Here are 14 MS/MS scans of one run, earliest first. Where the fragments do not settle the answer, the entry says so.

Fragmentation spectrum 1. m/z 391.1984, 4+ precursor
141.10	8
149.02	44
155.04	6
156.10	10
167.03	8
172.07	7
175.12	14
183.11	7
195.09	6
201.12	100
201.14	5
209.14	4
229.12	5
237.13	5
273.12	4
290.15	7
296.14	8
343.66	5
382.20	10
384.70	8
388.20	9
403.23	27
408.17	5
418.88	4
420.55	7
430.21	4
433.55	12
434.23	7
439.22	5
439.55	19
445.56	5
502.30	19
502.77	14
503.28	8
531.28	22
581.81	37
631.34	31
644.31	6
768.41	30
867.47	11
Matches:
* DIGNTGHVHEVLDR	very strong
Formula: C65H104N22O23
Calculated mass: 1560.7645 Da
Intensity explained: 66%
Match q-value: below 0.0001
Source protein: dTDP-glucose 4,6-dehydratase (rffG1, A0A0D8FY04)
Residues: 57-70
Precursor neutral mass: 1560.764 Da
Assigned peaks: 175.12 (y1) | 290.15 (y2) | 403.23 (y3) | 502.30 (y4) | 631.34 (y5) | 768.41 (y6) | 384.70 (y6^2+) | 867.47 (y7) | 502.77 (y8^2+) | 531.28 (y9^2+) | 581.81 (y10^2+) | 388.20 (y10^3+) | 229.12 (b2) | 273.12 (y2-NH3) | 201.12 (a2) | 172.07 (int. GN) | 195.09 (int. GH) | 209.14 (int. HV-CO) | 237.13 (int. HV) | 296.14 (int. TGH)

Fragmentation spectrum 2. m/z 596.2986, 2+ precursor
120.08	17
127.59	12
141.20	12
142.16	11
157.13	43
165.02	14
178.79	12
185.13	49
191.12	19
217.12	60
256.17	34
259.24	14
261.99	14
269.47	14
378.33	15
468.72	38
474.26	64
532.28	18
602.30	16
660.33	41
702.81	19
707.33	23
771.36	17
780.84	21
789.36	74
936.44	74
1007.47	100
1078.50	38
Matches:
* LAAFEADPETK	very strong
Formula: C53H82N12O19
Calculated mass: 1190.5819 Da
Intensity explained: 69%
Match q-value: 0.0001
Source protein: Succinate--CoA ligase [ADP-forming] subunit alpha (sucD, A0A0D8FSZ0)
Residues: 195-205
Precursor neutral mass: 1190.583 Da
Assigned peaks: 474.26 (y4) | 660.33 (y6) | 789.36 (y7) | 936.44 (y8) | 468.72 (y8^2+) | 1007.47 (y9) | 1078.50 (y10) | 185.13 (b2) | 256.17 (b3) | 532.28 (b5) | 771.36 (y7-H2O) | 157.13 (a2) | 120.08 (immonium F)

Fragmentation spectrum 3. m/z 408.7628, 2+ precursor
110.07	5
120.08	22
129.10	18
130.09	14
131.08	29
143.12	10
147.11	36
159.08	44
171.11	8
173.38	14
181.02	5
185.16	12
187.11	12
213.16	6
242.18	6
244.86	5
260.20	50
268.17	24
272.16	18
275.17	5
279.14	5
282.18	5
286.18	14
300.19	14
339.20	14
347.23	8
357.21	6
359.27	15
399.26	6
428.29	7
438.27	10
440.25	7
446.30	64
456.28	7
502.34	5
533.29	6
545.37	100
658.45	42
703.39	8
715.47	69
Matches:
* TGLVSVLK	very strong
Formula: C37H69N9O11
Calculated mass: 815.5117 Da
Intensity explained: 83%
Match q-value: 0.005
Source protein: Periplasmic binding protein domain-containing protein (FEAC_28220, A0A0D8FQN3)
Residues: 217-224
Precursor neutral mass: 815.511 Da
Assigned peaks: 147.11 (y1) | 260.20 (y2) | 359.27 (y3) | 446.30 (y4) | 545.37 (y5) | 658.45 (y6) | 715.47 (y7) | 159.08 (b2) | 272.16 (b3) | 129.10 (y1-H2O) | 130.09 (y1-NH3) | 242.18 (y2-H2O) | 428.29 (y4-H2O) | 440.25 (b5-H2O) | 131.08 (a2) | 143.12 (int. GL-CO) | 171.11 (int. GL) | 185.16 (int. LV-CO) | 187.11 (int. VS) | 213.16 (int. LV) | 268.17 (int. VSV-H2O) | 286.18 (int. VSV) | 300.19 (int. LVS) | 357.21 (int. GLVS) | 399.26 (int. LVSV)

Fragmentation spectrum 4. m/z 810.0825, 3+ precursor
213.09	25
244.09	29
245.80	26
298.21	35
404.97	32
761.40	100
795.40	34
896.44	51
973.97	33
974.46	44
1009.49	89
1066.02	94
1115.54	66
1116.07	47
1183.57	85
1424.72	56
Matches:
* VVVLANDAELASNVEQ[+0.9840]ESLDRR	very weak
* VVVLAN[+0.9840]DAELASNVEQESLDRR	very weak
* VVVLANDAELASN[+0.9840]VEQESLDRR	very weak
Same sequence; the site is what is uncertain.
Precursor neutral mass: 2427.226 Da
Assigned peaks (first sequence): 973.97 (y17^2+) | 1009.49 (y18^2+) | 1066.02 (y19^2+) | 1115.54 (y20^2+) | 298.21 (b3) | 974.46 (y17^2+ iso1)

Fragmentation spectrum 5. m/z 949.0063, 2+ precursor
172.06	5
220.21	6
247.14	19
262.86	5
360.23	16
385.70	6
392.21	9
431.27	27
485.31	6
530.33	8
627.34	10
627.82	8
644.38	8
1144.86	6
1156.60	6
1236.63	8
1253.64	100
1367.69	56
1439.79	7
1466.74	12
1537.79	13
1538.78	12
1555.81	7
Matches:
* VFIAVNPSTNTVYVTSGK	strong
Formula: C86H137N21O27
Calculated mass: 1895.9993 Da
Intensity explained: 76%
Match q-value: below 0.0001
Source protein: YncE family protein (FEAC_11740, A0A0D8FUT1)
Residues: 141-158
Precursor neutral mass: 1895.998 Da
Assigned peaks: 392.21 (y4) | 1156.60 (y11) | 1253.64 (y12) | 1367.69 (y13) | 1466.74 (y14) | 1537.79 (y15) | 247.14 (b2) | 360.23 (b3) | 431.27 (b4) | 530.33 (b5) | 644.38 (b6)

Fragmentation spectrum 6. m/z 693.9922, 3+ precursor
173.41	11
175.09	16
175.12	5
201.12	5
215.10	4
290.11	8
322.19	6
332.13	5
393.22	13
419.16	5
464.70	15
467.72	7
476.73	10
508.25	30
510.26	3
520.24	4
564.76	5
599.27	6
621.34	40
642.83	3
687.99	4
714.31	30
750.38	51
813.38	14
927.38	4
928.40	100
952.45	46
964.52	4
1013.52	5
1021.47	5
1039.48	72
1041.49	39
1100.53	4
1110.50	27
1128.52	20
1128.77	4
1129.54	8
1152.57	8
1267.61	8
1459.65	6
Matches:
* TRDPEDVDISW[+15.9949]EIDAFR	strong
Formula: C90H134N24O33
Calculated mass: 2078.9545 Da
Intensity explained: 91%
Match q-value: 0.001
Source protein: Putative oxidoreductase (FEAC_05060, A0A0D8FWX2)
Residues: 29-45
Precursor neutral mass: 2078.955 Da
Assigned peaks: 175.12 (y1) | 322.19 (y2) | 393.22 (y3) | 508.25 (y4) | 621.34 (y5) | 750.38 (y6) | 952.45 (y7) | 476.73 (y7^2+) | 1039.48 (y8) | 520.24 (y8^2+) | 1152.57 (y9) | 1267.61 (y10) | 599.27 (b5) | 714.31 (b6) | 813.38 (b7) | 928.40 (b8) | 464.70 (b8^2+) | 1041.49 (b9) | 1128.52 (b10) | 564.76 (b10^2+) | 1459.65 (b12) | 467.72 (y7-H2O^2+) | 1021.47 (y8-H2O) | 1110.50 (b10-H2O) | 1100.53 (a10) | 687.99 (precursor-H2O^3+) | 201.12 (int. IS) | 215.10 (int. DV) | 290.11 (int. SW[+15.9949]) | 332.13 (int. W[+15.9949]E) | 419.16 (int. SW[+15.9949]E)

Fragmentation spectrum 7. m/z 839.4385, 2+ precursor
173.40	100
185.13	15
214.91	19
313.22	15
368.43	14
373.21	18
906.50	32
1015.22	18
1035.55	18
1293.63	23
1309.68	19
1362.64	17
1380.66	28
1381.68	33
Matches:
* ALLSEEEGAETLFLR	strong
Formula: C74H120N18O26
Calculated mass: 1676.8621 Da
Intensity explained: 40%
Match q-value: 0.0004
Source protein: Iron-sulfur cluster insertion protein ErpA (erpA, A0A0D8FXF2)
Residues: 27-41
Precursor neutral mass: 1676.862 Da
Assigned peaks: 906.50 (y8) | 1035.55 (y9) | 1293.63 (y11) | 1380.66 (y12) | 185.13 (b2) | 1381.68 (y12 iso1)

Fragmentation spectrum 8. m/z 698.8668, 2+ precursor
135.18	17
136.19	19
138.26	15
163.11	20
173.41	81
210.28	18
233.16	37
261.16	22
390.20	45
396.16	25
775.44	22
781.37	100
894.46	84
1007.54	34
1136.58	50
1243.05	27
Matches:
* FLEIIGW[+15.9949]YSPR	very weak
* FLEIIGWYSP[+15.9949]R	very weak
Same sequence; the site is what is uncertain.
Precursor neutral mass: 1395.719 Da
Assigned peaks (first sequence): 781.37 (y6) | 894.46 (y7) | 1007.54 (y8) | 1136.58 (y9) | 261.16 (b2) | 390.20 (b3) | 233.16 (a2)

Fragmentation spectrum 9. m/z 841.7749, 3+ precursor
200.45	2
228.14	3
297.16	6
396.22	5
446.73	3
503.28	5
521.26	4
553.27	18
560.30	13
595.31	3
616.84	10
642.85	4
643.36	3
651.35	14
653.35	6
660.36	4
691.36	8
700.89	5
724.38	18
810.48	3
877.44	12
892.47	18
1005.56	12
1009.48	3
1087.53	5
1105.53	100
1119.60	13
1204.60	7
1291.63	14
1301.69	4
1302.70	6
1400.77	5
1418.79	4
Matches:
* IAHTMVAPALNLSVPMWGLSGTEK	strong
Formula: C113H183N29O32S2
Calculated mass: 2522.3025 Da
Intensity explained: 92%
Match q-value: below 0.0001
Source protein: Uncharacterized protein (FEAC_24950, A0A0D8FU75)
Residues: 139-162
Precursor neutral mass: 2522.303 Da
Assigned peaks: 521.26 (y5) | 691.36 (y7) | 877.44 (y8) | 1105.53 (y10) | 553.27 (y10^2+) | 1204.60 (y11) | 1291.63 (y12) | 653.35 (b6) | 724.38 (b7) | 892.47 (b9) | 1005.56 (b10) | 503.28 (b10^2+) | 1119.60 (b11) | 560.30 (b11^2+) | 616.84 (b12^2+) | 660.36 (b13^2+) | 1418.79 (b14) | 1087.53 (y10-H2O) | 1301.69 (b13-H2O) | 1302.70 (b13-NH3) | 651.35 (b13-H2O^2+) | 1400.77 (b14-H2O) | 700.89 (b14-H2O^2+) | 228.14 (int. LN) | 396.22 (int. PALN)

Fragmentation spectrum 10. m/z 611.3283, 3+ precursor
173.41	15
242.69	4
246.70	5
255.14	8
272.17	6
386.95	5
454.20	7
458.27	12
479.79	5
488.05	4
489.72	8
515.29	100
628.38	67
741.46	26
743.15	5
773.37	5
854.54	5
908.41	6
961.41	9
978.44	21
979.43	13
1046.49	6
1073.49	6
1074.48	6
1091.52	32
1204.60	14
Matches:
* VGFDGVNW[+31.9898]ALLIGSVPR	very weak
Precursor neutral mass: 1830.963 Da
Assigned peaks: 272.17 (y2) | 458.27 (y4) | 515.29 (y5) | 628.38 (y6) | 741.46 (y7) | 854.54 (y8) | 978.44 (b9) | 1091.52 (b10) | 1204.60 (b11) | 255.14 (y2-NH3) | 961.41 (b9-NH3) | 1073.49 (b10-H2O) | 1074.48 (b10-NH3)

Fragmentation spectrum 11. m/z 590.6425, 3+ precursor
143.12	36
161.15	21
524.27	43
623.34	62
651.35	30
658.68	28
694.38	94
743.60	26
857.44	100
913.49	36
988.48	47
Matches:
* GLGLAEGALMYAVN[+0.9840]YVK	strong
Formula: C81H128N18O24S
Calculated mass: 1768.9070 Da
Intensity explained: 86%
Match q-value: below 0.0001
Source protein: Acyl-CoA dehydrogenase (mmgC3, A0A0D8FUZ2)
Residues: 253-269
Precursor neutral mass: 1768.906 Da
Assigned peaks: 524.27 (y4) | 623.34 (y5) | 694.38 (y6) | 857.44 (y7) | 988.48 (y8) | 913.49 (b10) | 651.35 (b8-H2O) | 143.12 (a2)

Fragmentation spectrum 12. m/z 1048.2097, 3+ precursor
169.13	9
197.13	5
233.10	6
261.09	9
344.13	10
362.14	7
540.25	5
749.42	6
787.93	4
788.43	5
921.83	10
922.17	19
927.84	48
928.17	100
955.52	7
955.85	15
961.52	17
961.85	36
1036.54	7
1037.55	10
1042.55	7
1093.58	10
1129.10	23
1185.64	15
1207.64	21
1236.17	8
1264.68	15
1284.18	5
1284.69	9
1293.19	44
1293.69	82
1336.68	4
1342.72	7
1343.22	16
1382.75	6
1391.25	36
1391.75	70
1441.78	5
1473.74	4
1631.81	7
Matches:
* EMTPVGGTIALTNIIGTHEPFVDQFDVLK	very strong
Formula: C142H224N34O44S
Calculated mass: 3141.6056 Da
Intensity explained: 87%
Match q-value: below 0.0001
Source protein: Uncharacterized protein (FEAC_24340, A0A0D8FRA0)
Residues: 257-285
Precursor neutral mass: 3141.607 Da
Assigned peaks: 749.42 (y6) | 1207.64 (y10) | 1336.68 (y11) | 1473.74 (y12) | 1631.81 (y14) | 1093.58 (y19^2+) | 1129.10 (y20^2+) | 1185.64 (y21^2+) | 1236.17 (y22^2+) | 1264.68 (y23^2+) | 1293.19 (y24^2+) | 1342.72 (y25^2+) | 1391.25 (y26^2+) | 927.84 (y26^3+) | 1441.78 (y27^2+) | 961.52 (y27^3+) | 261.09 (b2) | 362.14 (b3) | 1284.18 (y24-H2O^2+) | 1284.69 (y24-NH3^2+) | 344.13 (b3-H2O) | 540.25 (b5-H2O) | 233.10 (a2) | 1042.55 (precursor-NH3^3+) | 928.17 (y26^3+ iso1) | 961.85 (y27^3+ iso1) | 1293.69 (y24^2+ iso1) | 1343.22 (y25^2+ iso1) | 1391.75 (y26^2+ iso1)

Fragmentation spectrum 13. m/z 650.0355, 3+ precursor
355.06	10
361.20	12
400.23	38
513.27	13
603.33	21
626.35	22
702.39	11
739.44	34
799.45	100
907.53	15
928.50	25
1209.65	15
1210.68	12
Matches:
* AGAAELLLPALQ[+0.9840]PVEIWR	strong
Formula: C91H146N22O25
Calculated mass: 1947.0829 Da
Intensity explained: 89%
Source protein: Proline--tRNA ligase (proS, A0A0D8FWE4)
Residues: 64-81
Precursor neutral mass: 1947.085 Da
Assigned peaks: 361.20 (y2) | 603.33 (y4) | 702.39 (y5) | 799.45 (y6) | 400.23 (y6^2+) | 928.50 (y7) | 513.27 (b6) | 626.35 (b7) | 739.44 (b8) | 907.53 (b10)

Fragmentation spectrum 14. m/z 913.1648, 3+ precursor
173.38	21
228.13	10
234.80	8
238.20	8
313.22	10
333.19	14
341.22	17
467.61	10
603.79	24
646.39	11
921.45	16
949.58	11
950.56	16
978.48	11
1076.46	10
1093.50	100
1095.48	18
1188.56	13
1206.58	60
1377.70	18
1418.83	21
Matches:
* IGGIPVVLAELLDAGLLN[+0.9840]GDC[+57.0215]LTVTGR	strong
Formula: C120H205N31O39S
Calculated mass: 2736.4732 Da
Intensity explained: 77%
Source protein: Dihydroxy-acid dehydratase (ilvD, A0A0D8FWM1)
Residues: 325-351
Precursor neutral mass: 2736.473 Da
Assigned peaks: 333.19 (y3) | 646.39 (y6) | 921.45 (y8) | 978.48 (y9) | 1093.50 (y10) | 1206.58 (y11) | 603.79 (y11^2+) | 228.13 (b3) | 341.22 (b4) | 949.58 (b10) | 1418.83 (b15) | 1076.46 (y10-NH3) | 1188.56 (y11-H2O) | 313.22 (a4)

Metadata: Origin (species): Ferrimicrobium acidiphilum DSM 19497. Cells lysed in 1% SDS with sonication, reduced with TCEP, alkylated with iodoacetamide, chloroform-methanol precipitated, trypsin digested, SepPak cleaned, basic reverse phase fractionated into 12 fractions; nano C18 LC on Orbitrap Fusion, DDA HCD. Experimental condition: strain: DSM 19497; material: cells. Digestion of the proteins employed trypsin. Which instrument and fragmentation? Orbitrap Fusion and HCD.